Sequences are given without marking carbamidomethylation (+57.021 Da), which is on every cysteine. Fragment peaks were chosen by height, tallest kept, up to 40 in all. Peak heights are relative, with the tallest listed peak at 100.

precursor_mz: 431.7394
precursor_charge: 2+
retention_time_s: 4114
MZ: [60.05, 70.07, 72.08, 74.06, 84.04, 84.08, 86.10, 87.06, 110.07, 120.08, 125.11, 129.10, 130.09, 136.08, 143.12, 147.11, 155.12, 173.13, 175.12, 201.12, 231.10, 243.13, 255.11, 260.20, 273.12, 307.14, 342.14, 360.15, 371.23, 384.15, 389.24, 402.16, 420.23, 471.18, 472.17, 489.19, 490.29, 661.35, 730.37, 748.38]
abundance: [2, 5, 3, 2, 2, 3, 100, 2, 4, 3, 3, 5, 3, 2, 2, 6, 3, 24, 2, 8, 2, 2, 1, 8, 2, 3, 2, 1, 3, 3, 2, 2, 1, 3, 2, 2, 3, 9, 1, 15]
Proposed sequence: SLEILCK
Estimated confidence: 45%
Other contenders: SIELCLK - 5%; SLEICIK - 5%
Annotation, taking the likeliest candidate: 60.05 a1, 84.04 immonium E-H2O, 84.08 immonium K-NH3, 86.10 immonium L/I, 129.10 y1-H2O, 130.09 y1-NH3, 147.11 y1, 173.13 a2, 201.12 b2, 243.13 internal LE, 307.14 y2, 420.23 y3

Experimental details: Species sampled: Mus musculus. Sample details: genotype: wild type. Proteins were digested with trypsin. Data were collected with HCD fragmentation on Q Exactive Plus.